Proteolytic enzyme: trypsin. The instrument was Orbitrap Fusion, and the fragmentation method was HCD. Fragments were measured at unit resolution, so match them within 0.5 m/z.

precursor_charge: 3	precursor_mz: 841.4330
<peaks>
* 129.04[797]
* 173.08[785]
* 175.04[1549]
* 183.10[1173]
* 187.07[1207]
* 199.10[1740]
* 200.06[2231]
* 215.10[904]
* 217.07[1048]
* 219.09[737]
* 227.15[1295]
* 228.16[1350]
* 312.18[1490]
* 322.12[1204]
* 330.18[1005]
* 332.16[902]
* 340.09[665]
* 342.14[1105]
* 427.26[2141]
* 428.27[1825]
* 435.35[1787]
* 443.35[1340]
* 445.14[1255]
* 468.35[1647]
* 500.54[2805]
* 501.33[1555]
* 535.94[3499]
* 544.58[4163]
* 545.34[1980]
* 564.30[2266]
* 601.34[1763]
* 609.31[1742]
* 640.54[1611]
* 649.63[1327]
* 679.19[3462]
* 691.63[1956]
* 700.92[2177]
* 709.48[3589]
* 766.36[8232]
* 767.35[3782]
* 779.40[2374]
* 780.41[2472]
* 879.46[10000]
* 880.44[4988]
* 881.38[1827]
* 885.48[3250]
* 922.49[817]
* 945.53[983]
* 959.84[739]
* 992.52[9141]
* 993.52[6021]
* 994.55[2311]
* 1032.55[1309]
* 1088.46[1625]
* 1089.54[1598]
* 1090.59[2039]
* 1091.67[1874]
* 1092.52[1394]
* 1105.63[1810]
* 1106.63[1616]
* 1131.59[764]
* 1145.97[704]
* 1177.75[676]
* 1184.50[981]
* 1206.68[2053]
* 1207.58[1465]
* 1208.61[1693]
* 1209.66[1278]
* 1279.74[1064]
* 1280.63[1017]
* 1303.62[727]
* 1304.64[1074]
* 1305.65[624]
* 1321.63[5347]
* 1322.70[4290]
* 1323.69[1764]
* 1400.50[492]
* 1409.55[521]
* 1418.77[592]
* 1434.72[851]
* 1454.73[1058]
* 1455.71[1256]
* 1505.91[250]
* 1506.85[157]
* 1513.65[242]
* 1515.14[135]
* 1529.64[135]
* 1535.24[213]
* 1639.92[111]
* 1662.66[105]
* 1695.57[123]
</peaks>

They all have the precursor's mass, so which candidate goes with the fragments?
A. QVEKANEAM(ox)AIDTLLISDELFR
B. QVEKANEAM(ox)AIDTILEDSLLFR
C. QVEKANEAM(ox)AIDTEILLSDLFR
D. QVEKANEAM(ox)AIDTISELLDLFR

Final answer: A, QVEKANEAM(ox)AIDTLLISDELFR.

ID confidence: 99%
Ion assignments:
ion	m/z
y1	175.04
a2	200.06
b2	228.16
y2	322.12
y3	435.35
b10++	544.58
y4	564.30
b11++	601.34
y5	679.19
b13++	709.48
y6	766.36
y6 isotope	767.35
y7	879.46
y7 isotope	880.44
b17++	922.49
y8	992.52
y8 isotope	993.52
b10	1088.46
y9	1105.63
b11-NH3	1184.50
y10	1206.68
y10 isotope	1207.58
y11-H2O	1303.62
y11-NH3	1304.64
y11-NH3 isotope	1305.65
y11	1321.63
y11 isotope	1322.70
y12	1434.72
y13	1505.91
y13 isotope	1506.85
b14-NH3	1513.65